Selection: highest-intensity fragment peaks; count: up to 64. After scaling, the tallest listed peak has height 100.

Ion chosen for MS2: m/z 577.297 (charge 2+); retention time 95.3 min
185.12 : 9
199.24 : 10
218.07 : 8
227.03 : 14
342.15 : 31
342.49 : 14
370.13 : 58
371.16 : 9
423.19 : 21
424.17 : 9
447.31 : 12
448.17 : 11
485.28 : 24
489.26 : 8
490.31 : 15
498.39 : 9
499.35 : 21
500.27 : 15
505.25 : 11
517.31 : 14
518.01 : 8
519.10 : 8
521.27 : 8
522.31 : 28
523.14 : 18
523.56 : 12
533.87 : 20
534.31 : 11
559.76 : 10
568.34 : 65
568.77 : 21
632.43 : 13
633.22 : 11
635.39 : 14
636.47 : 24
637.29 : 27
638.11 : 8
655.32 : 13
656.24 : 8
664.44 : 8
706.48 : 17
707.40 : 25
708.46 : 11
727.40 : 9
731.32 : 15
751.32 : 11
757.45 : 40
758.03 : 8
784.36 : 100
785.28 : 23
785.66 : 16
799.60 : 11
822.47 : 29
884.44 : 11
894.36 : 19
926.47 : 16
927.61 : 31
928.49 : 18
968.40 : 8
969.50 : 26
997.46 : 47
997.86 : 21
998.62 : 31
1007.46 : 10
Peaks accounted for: y4 at 490.31, y5 +F at 637.29, y6 +F at 784.36, y9 +GGV at 997.46, b5 at 370.13, b6 +F at 517.31, b7 +F at 664.44, b9 +DD at 894.36, b10 +L at 1007.46, a6 at 489.26, y9++ or b6-H2O at 499.35, precursor-H2O++ at 568.34, b5 iso1 at 371.16, y5 iso1 at 638.11, y6 iso1 at 785.28
Possible sequences: {"GVGGVFFDDLK": "secure"}
Modifications: none; Molecular formula: C54H80N12O16; Calculated monoisotopic mass: 1152.5815 Da; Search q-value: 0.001; Protein's organism: Prymnesium parvum; Measured neutral mass: 1152.579 Da; Order not shown by the fragments: G1-V2, G3-V5

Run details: In terms of species, the sample is from Prymnesium parvum. Conditions of this sample: strain: 12B1; material: lyophilized cell pellet; extract: tryptic peptides (urea/SDS lysate). Digest: trypsin. How were the spectra acquired? On Orbitrap Fusion, using CID. Fragment m/z values are accurate only to about 0.5.